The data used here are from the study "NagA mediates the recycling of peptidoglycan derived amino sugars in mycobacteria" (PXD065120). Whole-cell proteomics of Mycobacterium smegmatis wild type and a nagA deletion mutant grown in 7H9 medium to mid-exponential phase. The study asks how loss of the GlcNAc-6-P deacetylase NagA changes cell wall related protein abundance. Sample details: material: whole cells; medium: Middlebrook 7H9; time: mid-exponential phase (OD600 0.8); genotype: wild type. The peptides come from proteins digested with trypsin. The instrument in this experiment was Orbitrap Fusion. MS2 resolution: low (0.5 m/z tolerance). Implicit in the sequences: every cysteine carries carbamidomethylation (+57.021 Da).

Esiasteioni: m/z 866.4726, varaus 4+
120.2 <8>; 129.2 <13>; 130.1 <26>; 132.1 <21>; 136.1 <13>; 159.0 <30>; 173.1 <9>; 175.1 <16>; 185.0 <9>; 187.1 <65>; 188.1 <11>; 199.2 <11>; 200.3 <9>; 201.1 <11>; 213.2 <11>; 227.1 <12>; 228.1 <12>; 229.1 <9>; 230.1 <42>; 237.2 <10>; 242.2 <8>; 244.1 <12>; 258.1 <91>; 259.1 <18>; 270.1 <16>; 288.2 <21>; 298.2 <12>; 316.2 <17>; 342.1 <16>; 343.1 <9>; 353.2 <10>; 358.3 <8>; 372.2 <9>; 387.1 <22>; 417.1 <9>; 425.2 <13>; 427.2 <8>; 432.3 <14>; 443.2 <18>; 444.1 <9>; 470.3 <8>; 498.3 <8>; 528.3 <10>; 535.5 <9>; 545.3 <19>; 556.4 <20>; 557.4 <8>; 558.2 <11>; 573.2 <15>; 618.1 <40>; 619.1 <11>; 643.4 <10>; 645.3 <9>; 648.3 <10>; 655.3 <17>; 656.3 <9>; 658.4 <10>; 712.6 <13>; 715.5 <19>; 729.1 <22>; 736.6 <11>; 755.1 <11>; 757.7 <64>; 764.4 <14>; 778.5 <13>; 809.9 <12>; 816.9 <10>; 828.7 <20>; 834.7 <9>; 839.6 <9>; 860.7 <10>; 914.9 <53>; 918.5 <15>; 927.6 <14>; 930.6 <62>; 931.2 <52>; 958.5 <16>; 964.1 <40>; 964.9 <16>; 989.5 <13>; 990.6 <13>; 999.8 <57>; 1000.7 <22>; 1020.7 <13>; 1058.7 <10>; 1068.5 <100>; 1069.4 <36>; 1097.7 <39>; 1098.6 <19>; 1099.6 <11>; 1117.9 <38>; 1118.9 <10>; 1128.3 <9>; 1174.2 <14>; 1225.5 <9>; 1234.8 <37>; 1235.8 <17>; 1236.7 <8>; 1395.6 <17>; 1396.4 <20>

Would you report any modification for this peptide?
No modifications to list.

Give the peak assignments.
| m/z | ion |
|---|---|
| 120.2 | imm F |
| 159.0 | imm W |
| 175.1 | y1 |
| 230.1 | a2 |
| 258.1 | b2 |
| 288.2 | y2 |
| 358.3 | y7++ or y3-NH3 |
| 387.1 | b3 |
| 432.3 | y4 |
| 528.3 | y5-NH3 |
| 545.3 | y5 |
| 573.2 | b4 |
| 618.1 | y12++ |
| 658.4 | y6 |
| 715.5 | y7 |
| 914.9 | y17++ |
| 927.6 | y9 |
| 930.6 | y26+++ |
| 964.1 | y27+++ |
| 999.8 | y19++ |
| 1068.5 | y20++ |
| 1097.7 | y11 |
| 1098.6 | y11 13C |
| 1117.9 | y21++ |
| 1174.2 | y22++ |
| 1234.8 | y12 |
| 1235.8 | y12 13C |
| 1395.6 | y26++ |

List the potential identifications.
AWEWTPEDTLVHGLPLFHVHGLVLGLIGSLR (firm)

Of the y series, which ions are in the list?
y1, y2, y4, y5, y6, y7, y9, y11, y12, y17, y19, y20, y21, y22, y26 and y27.